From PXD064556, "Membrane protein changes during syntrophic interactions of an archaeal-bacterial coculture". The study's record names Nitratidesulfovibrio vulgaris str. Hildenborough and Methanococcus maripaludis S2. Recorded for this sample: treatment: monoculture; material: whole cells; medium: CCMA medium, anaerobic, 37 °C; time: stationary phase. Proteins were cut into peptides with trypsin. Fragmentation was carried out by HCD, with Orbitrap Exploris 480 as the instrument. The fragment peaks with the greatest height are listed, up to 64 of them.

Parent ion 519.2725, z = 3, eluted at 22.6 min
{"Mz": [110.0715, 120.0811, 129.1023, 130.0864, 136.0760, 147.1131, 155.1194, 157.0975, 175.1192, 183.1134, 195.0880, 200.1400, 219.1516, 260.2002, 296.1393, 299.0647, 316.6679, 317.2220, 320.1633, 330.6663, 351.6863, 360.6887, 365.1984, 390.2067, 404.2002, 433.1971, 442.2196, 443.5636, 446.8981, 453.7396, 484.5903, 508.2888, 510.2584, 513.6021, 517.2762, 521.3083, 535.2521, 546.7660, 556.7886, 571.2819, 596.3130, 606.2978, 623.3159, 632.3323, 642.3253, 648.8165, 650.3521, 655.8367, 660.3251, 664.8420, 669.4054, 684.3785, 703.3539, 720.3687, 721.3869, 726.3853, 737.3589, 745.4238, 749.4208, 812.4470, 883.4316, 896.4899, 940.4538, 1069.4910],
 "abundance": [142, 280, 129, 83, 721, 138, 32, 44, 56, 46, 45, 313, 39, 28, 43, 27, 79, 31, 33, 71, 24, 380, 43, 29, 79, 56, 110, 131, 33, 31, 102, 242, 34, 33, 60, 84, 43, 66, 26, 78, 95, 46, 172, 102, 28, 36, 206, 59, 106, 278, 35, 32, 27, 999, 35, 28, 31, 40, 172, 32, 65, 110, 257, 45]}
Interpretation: NIHGTHFVEGFGIK, confident
Mods: none
Theoretical neutral mass: 1554.7943 Da
Share of listed intensity explained: 42%
Backbone bonds with an ion: 12 of 13
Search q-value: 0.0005
Precursor neutral mass: 1554.796 Da
Stretches of unproven order: G4-T5
Interpreted peaks: 200.14 [a2]; 120.08 [imm. F]; 664.84 [y12++]; 650.35 [y6]; 749.42 [y7]; 110.07 [imm. H]; 147.11 [y1]; 443.56 [y12+++]; 129.10 [y1-H2O]; 896.49 [y8]; 660.33 [b6]; 632.33 [a6]; 596.31 [y11++]; 521.31 [y5]; 130.09 [y1-NH3]; 404.20 [b7++]; 330.67 [b6++]; 546.77 [b10++]; 517.28 [y9++]; 655.84 [y12-H2O++]; 433.20 [int(HGTH)]; 365.20 [b3]; 648.82 [b12++]; 721.39 [y13++]; 513.60 [prec-NH3+++]; 317.22 [y3]; 453.74 [b8++]; 260.20 [y2]